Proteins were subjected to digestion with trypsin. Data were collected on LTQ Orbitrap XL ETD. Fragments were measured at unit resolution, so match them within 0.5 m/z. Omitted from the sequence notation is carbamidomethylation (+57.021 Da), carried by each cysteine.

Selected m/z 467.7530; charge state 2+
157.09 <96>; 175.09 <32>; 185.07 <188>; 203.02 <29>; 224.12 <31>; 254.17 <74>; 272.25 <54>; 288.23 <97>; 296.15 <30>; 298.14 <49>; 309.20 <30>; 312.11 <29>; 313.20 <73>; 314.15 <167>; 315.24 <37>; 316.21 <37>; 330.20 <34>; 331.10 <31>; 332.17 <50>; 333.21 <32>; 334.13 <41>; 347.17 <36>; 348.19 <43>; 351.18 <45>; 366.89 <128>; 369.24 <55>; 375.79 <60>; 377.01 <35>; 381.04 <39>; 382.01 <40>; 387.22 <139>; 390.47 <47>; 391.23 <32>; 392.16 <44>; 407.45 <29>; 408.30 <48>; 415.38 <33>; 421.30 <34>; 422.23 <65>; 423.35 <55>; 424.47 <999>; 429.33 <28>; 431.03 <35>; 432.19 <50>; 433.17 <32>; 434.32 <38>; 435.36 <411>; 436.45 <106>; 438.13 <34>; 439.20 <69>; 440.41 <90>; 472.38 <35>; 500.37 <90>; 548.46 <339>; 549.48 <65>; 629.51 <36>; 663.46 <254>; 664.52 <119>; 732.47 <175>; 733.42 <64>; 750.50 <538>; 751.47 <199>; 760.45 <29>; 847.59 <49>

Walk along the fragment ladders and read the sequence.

The neutral mass is 933.491 Da for the 2+ precursor at m/z 467.7530.

y ladder, starting at 19.018 for water plus a proton, read from the C-terminus:
y2 288.23: +269.21 = tentatively L/I + R, order unknown
y3 435.36: +147.13 = F
y4 548.46: +113.10 = L/I
y5 663.46: +115.00 = D
y6 750.50: +87.04 = S
y7 847.59: +97.09 = P
Whole peptide (MH+) minus the last y ion: 86.91 = S

b series, read from the N-terminus, starting from a proton (1.007):
b2 185.07: +184.06 = tentatively A + L/I, or P + S, order unknown
b3 272.25: +87.18 = S
b4 387.22: +114.97 = D
b5 500.37: +113.15 = L/I
b7 760.45: +260.08 = tentatively E + M, or F + L/I, or L/I + M(+15.99), or P + Y, order unknown
Going from the last b ion to the whole peptide (MH+ minus water): 156.04 = R

Between the cleavages of b 760.45 and y 288.23, by the precursor mass: 113.17 = L/I

The peptide SPSDIFLR is the match, with a theoretical mass of 933.492 Da. Telling L from I takes more than these masses.

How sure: near certain, 99%
Marked peaks:
157.09 a2+ or y1-H2O+
185.07 b2+
254.17 b3-H2O+
272.25 b3+
288.23 y2+
366.89 y6-H2O++
369.24 b4-H2O+
387.22 b4+
424.47 y7++
435.36 y3+
436.45 y3+ isotope
500.37 b5+
548.46 y4+
549.48 y4+ isotope
663.46 y5+
664.52 y5+ isotope
732.47 y6-H2O+ or a7+
750.50 y6+
751.47 y6+ isotope
760.45 b7+
847.59 y7+